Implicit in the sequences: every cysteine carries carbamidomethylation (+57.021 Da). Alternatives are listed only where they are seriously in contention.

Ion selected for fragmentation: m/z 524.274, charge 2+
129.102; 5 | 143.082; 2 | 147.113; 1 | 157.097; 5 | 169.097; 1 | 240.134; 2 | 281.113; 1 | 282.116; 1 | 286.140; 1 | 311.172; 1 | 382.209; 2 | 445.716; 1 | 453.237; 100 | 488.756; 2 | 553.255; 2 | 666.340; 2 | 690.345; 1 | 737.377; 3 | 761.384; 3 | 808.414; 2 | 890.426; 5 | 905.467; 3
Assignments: 553.255 = y4 | 666.340 = y5 | 737.377 = y6 | 808.414 = y7 | 905.467 = y8 | 453.237 = y8^2 | 488.756 = y9^2 | 143.082 = b2 | 240.134 = b3 | 311.172 = b4 | 382.209 = b5 | 169.097 = AP internal
Best candidate: AAPAALCAFR
Reliability: 99%
Mods: only the fixed ones; Molecular formula: C46H74N14O12S; Share of listed intensity explained: 83%; Neutral mass: 1046.533 Da

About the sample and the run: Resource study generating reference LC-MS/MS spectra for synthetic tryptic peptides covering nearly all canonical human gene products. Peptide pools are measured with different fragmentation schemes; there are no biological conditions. The sample: run type: standard. Fragmentation type: HCD. No biological sample was used; the peptides were synthesised.